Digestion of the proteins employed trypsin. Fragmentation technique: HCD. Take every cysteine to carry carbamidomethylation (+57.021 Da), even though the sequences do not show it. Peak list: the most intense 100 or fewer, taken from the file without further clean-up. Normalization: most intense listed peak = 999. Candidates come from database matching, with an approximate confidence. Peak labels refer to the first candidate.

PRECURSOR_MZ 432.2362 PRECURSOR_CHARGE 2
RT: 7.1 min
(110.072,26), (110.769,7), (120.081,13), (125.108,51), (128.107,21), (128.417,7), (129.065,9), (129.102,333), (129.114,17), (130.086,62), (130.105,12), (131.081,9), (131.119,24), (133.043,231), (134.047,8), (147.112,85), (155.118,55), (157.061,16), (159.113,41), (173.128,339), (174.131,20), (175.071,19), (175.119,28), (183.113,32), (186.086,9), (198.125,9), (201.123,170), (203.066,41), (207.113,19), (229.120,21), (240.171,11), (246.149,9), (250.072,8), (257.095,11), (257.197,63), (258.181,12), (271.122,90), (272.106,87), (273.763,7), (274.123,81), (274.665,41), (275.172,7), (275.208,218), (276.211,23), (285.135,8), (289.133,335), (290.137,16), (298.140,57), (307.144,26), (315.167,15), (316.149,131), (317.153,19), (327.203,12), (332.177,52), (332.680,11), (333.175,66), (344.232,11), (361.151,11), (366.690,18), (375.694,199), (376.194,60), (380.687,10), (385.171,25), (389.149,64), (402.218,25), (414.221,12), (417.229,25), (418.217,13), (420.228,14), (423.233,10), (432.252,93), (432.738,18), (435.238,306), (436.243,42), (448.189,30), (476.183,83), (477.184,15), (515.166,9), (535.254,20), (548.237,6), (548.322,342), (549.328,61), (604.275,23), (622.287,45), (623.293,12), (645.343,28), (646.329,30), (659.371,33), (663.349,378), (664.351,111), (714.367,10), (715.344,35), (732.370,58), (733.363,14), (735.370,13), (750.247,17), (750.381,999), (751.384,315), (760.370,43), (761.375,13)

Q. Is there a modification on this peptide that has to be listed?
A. Modifications to report: none.

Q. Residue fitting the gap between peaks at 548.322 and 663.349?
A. The gap amounts to 115.027; the matching residue is aspartate (D) at residue mass 115.027.

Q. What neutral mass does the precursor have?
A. 862.458 Da [(m/z − 1.00728) × 2].

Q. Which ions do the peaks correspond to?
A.
- 750.381: y6
- 663.349: y5
- 548.322: y4
- 173.128: a2
- 289.133: int(CK)
- 129.102: y1-H2O
- 751.384: y6 M+1
- 435.238: y3
- 133.043: Imm-C(cam)
- 275.208: y2
- 375.694: y6^2
- 201.123: b2
- 316.149: b3
- 664.351: y5 M+1
- 147.112: y1
- 476.183: int(SDLC)
- 274.123: int(LC)
- 389.149: int(DLC)
- 257.197: y2-H2O
- 130.086: y1-NH3
- 549.328: y4 M+1
- 376.194: y6^2 M+1
- 732.370: y6-H2O
- 298.140: b3-H2O
- 332.177: y5^2
- 436.243: y3 M+1
- 203.066: int(SD)
- 274.665: y4^2
- 183.113: b2-H2O
- 646.329: y5-NH3
- 645.343: y5-H2O
- 417.229: y3-H2O
- 402.218: int(LCK)
- 276.211: y2 M+1
- 229.120: int(DL)
- 174.131: a2 M+1
- 317.153: b3 M+1
- 175.071: int(SD-CO)
- 366.690: y6-H2O^2
- 290.137: int(CK) M+1
- 477.184: int(SDLC) M+1
- 130.105: y1-H2O M+1
- 258.181: y2-NH3
- 332.680: y5^2 M+1
- 423.233: precursor-H2O^2
- 134.047: Imm-C(cam) M+1

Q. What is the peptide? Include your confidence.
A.
#1 LSDLCKK - 0.99

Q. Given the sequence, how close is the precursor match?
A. That is an error of -0.5 ppm, since the calculated m/z is 432.2364.